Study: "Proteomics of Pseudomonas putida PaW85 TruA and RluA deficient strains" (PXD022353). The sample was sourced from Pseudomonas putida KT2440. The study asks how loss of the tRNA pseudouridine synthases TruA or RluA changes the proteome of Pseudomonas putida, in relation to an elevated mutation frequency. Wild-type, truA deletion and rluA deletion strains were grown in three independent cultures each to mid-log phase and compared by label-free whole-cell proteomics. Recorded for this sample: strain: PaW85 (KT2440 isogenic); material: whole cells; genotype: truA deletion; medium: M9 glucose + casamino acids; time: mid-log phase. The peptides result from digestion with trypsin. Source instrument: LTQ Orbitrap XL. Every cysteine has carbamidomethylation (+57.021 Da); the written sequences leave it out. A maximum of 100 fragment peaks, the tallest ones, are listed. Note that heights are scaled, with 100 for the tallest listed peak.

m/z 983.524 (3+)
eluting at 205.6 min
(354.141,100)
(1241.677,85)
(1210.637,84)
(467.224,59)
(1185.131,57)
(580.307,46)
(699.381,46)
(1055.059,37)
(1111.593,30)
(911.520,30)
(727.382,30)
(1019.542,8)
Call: TDHILFIASGAFHLSKPSDLVPELQGR - probable
Molecular formula: C134H210N36O39; Calculated mass: 2947.5556 Da; Bond coverage: 8 of 26; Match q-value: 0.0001; Protein match: ATP-dependent protease ATPase subunit HslU (hslU, Q88D27); Residues: 299-325
Fragment matches: 354.141: b3, 467.224: b4, 580.307: b5, 699.381: y6, 727.382: b6, 911.520: y8, 1019.542: b19^2+, 1055.059: y20^2+, 1111.593: y21^2+, 1185.131: y22^2+, 1210.637: y11, 1241.677: y23^2+